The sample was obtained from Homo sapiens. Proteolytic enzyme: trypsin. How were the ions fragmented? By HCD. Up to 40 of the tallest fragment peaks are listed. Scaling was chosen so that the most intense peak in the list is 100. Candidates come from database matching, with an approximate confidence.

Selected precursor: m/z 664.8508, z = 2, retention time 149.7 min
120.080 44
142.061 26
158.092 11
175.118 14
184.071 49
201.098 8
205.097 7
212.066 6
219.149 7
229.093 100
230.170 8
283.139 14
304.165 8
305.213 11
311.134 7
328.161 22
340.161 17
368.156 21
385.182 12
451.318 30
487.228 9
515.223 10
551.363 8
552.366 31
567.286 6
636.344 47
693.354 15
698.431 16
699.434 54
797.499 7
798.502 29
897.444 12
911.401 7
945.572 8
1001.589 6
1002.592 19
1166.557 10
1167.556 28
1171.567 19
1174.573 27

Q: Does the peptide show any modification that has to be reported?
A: The answer is yes: a TMTpro tag on the N-terminus and carbamidomethylation on C2.

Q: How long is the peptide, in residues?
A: 9 residues long.

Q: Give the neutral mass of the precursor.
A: Mass (neutral) 1327.687 Da, computed as (m/z − 1.00728) × 2.

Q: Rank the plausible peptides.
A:
1) [TMTpro]-LC[Carbamidomethyl]DFGISGR	99%

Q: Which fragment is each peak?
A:
| m/z | ion |
|---|---|
| 120.080 | immonium F |
| 158.092 | y(1)-NH3+ |
| 175.118 | y(1)+ |
| 305.213 | tag ion |
| 636.344 | y(6)+ |
| 693.354 | b(3)+ |
| 897.444 | b(5)+ |
| 911.401 | y(8)+ |

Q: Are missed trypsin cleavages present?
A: No.

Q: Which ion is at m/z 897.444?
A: The signal at m/z 897.444 is annotated b(5)+: the first 5 residues (LCDFG), charge 1+.

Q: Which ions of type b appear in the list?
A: b3 and b5.